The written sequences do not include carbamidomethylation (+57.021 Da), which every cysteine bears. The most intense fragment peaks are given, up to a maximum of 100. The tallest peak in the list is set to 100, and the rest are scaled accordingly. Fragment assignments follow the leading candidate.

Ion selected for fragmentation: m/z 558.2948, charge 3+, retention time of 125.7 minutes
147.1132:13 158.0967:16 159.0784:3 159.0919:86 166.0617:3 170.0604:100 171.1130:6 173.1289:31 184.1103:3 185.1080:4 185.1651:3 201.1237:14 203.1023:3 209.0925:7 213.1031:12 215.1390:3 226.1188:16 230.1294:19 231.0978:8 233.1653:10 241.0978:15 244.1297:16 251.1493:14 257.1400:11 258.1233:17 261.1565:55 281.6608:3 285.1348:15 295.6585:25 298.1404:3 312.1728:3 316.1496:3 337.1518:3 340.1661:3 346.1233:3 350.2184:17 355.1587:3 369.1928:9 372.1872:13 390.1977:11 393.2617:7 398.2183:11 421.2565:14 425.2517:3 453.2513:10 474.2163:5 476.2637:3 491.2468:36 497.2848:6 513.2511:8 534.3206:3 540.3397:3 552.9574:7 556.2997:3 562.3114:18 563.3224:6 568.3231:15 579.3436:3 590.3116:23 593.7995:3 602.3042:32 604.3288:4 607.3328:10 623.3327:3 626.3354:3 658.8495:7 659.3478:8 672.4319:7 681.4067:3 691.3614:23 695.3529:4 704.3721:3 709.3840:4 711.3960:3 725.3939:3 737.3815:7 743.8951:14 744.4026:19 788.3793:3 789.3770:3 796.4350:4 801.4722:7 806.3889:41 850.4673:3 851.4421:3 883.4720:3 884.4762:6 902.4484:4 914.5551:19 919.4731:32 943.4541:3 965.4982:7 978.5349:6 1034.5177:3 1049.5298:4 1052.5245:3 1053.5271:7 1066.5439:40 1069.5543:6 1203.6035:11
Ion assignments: y1 +K 147.11, y2 +N 261.16, y3 +E 390.20, y4 +T 491.25, y5 +I 604.33, y6 +S 691.36, y7 +D 806.39, y8 +I 919.47, y9 +F 1066.54, y10 +H 1203.60, y10++ 602.30, y11++ +I 658.85, y13++ +AV 743.90, b2 +WA 258.12, b5 +VIH 607.33, b9 1069.55, y2-NH3 244.13, y3-H2O 372.19, y4-NH3 474.22, y7-H2O 788.38, y8-NH3 902.45, y10-NH3++ 593.80, a2 230.13, a5 579.34, int(AV) 171.11, int(SI-CO) 173.13, int(SI) 201.12, int(TE-CO) 203.10, int(IT) 215.14, int(TE) 231.10, int(IH) 251.15, int(HF-CO) 257.14, int(HF) 285.13, int(IDS-H2O) 298.14, int(IDS) 316.15, int(VIH) 350.22, int(IHF) 398.22, int(AVIH) 421.26, int(VIHF) 497.28, imm W 159.09, y11++ iso1 659.35, y13++ iso1 744.40
Interpretation: WAVIHFIDSITENK, probability 0.99
Modifications: none
Chemical formula: C78H117N19O22
Monoisotopic mass: 1671.8621 Da
Error: +0.3 ppm
Explained intensity: 59%
Cleavages seen: 13 of 13
Observed mass: 1671.863 Da
Order not shown by the fragments: none

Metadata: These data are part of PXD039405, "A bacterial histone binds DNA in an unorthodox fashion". Sample conditions: organism: Bdellovibrio bacteriovorus; material: cells; extract: whole cell extract; method: Q Exactive, HCD, 120 min gradient. Digest: trypsin. Precursor fragmentation: HCD.